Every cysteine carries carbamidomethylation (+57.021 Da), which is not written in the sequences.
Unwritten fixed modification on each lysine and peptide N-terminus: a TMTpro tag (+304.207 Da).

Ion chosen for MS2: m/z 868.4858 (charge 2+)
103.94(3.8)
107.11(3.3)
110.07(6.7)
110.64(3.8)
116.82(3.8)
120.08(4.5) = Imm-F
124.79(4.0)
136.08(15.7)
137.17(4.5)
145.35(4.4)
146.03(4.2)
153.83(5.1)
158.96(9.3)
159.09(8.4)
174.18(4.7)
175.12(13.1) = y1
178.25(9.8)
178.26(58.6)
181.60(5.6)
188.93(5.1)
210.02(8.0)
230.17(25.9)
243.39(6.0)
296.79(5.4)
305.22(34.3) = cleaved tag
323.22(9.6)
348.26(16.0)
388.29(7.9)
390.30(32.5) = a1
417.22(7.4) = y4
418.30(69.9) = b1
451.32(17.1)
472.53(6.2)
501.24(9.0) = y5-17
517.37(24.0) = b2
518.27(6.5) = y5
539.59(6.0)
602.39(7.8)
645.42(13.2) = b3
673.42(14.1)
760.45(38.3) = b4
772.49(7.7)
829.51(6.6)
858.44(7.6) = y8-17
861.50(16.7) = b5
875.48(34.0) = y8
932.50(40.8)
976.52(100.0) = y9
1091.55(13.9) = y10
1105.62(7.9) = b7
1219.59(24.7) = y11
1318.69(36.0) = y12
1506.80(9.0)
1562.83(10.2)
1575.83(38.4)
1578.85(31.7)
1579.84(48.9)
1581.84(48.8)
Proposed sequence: LVQDTPFLTGQGR
Confidence: 0.99
Molecular formula: C71[13C]7H127N19[15N]2O23
Monoisotopic mass: 1734.9589 Da
Precursor error: -1.1 ppm
Matched intensity: 48%
Backbone bonds with an ion: 9 of 12
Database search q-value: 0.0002
Taxon: Mus musculus
Stretches of unproven order: P6-F7, G10-G12

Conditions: Sample organism: Mus musculus. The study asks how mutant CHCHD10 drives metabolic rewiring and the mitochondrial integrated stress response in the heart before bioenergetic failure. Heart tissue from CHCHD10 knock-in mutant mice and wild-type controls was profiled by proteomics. Conditions of this sample: material: heart. Proteolysis was carried out with trypsin. Fragmentation was carried out by HCD, with Orbitrap Fusion Lumos as the instrument.